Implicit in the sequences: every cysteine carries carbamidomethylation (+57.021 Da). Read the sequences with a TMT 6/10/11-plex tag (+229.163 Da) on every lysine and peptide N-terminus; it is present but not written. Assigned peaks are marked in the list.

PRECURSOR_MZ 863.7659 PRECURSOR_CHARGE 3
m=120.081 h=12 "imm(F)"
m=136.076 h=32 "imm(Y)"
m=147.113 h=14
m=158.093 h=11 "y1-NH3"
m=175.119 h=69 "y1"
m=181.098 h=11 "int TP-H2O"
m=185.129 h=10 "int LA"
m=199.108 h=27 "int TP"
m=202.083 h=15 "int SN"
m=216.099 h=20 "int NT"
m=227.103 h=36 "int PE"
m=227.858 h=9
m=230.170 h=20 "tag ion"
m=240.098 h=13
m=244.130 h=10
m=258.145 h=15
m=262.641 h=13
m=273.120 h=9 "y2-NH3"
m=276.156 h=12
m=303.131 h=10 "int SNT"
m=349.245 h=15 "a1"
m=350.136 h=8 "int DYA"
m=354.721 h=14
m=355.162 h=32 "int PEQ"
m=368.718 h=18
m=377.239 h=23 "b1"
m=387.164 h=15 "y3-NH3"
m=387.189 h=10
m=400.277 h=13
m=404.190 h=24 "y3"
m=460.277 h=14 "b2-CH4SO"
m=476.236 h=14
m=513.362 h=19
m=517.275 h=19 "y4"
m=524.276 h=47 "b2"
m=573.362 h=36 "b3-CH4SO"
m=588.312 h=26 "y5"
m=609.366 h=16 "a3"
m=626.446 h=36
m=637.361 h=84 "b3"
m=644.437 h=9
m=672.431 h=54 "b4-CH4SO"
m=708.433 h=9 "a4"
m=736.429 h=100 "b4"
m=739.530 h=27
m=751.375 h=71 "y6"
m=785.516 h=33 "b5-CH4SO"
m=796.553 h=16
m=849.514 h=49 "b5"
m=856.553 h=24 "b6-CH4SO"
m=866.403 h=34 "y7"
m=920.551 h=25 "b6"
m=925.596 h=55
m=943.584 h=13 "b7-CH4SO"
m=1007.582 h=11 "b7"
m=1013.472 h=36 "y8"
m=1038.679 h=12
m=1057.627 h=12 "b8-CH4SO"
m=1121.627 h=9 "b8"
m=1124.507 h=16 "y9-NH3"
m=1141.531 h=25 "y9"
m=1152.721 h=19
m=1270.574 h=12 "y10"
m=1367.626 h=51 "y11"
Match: FM[Oxidation]LVLASNTPEQFDYAINDR
Chance of being right: 99%
Modified residues: oxidation on M2; Chemical formula: C113[13C]4H178N27[15N]O36S; Monoisotopic mass: 2588.2784 Da; Precursor mass error: -1.0 ppm; Intensity explained: 78%; Backbone bonds with an ion: 18 of 19; Protein match: ATPase family AAA domain-containing protein 3A homolog (bor, Q9VEX6); Protein's organism: Drosophila melanogaster; Neutral mass: 2588.276 Da

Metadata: Derived from Drosophila melanogaster. Experimental condition: extract: iPOND streptavidin pull-down of EdU-labelled nascent chromatin; multiplexed conditions: EdU pulse and thymidine chase replicates. Protein cleavage by trypsin. Dissociation method: HCD.